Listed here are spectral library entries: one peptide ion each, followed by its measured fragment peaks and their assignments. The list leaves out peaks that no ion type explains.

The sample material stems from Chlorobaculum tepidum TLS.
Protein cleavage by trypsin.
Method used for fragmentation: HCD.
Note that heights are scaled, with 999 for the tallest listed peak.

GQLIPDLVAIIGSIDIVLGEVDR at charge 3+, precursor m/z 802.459
186.087 740 b2+
299.171 999 b3+
326.171 409 int(IPD)
389.214 177 y3+
412.256 235 b4+
496.277 207 int(PDLVA)
575.278 587 y5+
688.359 315 y6+
787.430 320 y7+
900.515 260 y8+
907.523 163 b9+
1015.543 475 y9+
1215.658 210 y11+
1272.680 538 y12+
1385.762 384 y13+
Assignment confidence: 0.99

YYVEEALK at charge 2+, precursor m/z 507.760
201.087 45 int(EA)
201.123 42 int(VE-CO)
229.118 135 int(VE)
259.092 41 int(EE)
260.197 131 y2+
299.139 999 a2+
312.119 38 int(EEA-H2O)
327.134 163 b2+
330.130 143 int(EEA)
331.234 127 y3+
358.161 98 int(VEE)
429.198 185 int(VEEA)
442.267 57 y4-H2O+
460.277 154 y4+
572.294 203 y5-NH3+
589.319 284 y5+
688.387 912 y6+
851.450 331 y7+
Assignment confidence: 0.99

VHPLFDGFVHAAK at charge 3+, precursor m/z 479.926
183.149 554 int(PL-CO)
201.123 84 y2-NH3+
209.103 158 int(HA)
209.140 304 a2+
211.144 303 int(PL)
213.627 73 y4++
218.150 91 y2+
237.135 999 b2+
280.141 97 int(HAA)
289.188 140 y3+
308.172 58 int(VHA)
426.246 328 y4+
473.242 68 int(PLFD)
525.316 120 y5+
729.406 169 y7+
844.433 172 y8+
913.461 55 b8+
991.502 351 y9+
1104.585 155 y10+
Assignment confidence: 0.99

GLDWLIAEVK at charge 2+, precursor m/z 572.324
185.128 135 int(IA)
199.181 102 int(LI-CO)
201.087 190 int(AE)
201.123 158 int(LD-CO)
227.175 143 int(LI)
229.118 100 int(LD)
246.181 512 y2+
274.118 389 int(DW-CO)
286.140 357 b3+
300.155 126 int(AEV)
300.172 108 int(WL)
302.114 518 int(DW)
314.171 285 int(IAE)
357.213 276 y3-H2O+
375.224 201 y3+
413.238 136 int(IAEV)
415.198 321 int(LDW)
427.256 174 int(LIAE)
446.261 574 y4+
559.345 801 y5+
672.430 999 y6+
858.508 375 y7+
973.534 649 y8+
Assignment confidence: 0.99

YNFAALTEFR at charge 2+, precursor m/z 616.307
219.112 113 int(FA)
250.119 121 a2+
261.087 283 b2-NH3+
262.119 105 int(NF)
278.114 835 b2+
305.161 94 y2-NH3+
322.188 321 y2+
425.182 151 b3+
552.278 346 y4+
665.362 460 y5+
736.398 999 y6+
807.435 941 y7+
954.503 956 y8+
1068.546 217 y9+
Assignment confidence: 0.99

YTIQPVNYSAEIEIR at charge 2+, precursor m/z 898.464
215.139 126 int(TI)
237.123 118 a2+
242.150 82 int(IQ)
247.107 137 b2-H2O+
265.118 120 b2+
288.203 119 y2+
311.171 65 int(PVN)
360.192 157 b3-H2O+
530.329 57 y4+
659.370 53 y5+
700.861 135 y12-H2O++
730.408 60 y6+
817.440 106 y7+
980.502 94 y8+
1094.547 205 y9+
1193.624 66 y10+
1273.636 52 y11-NH3+
1290.667 999 y11+
1401.698 90 y12-NH3+
1418.731 102 y12+
Assignment confidence: 0.99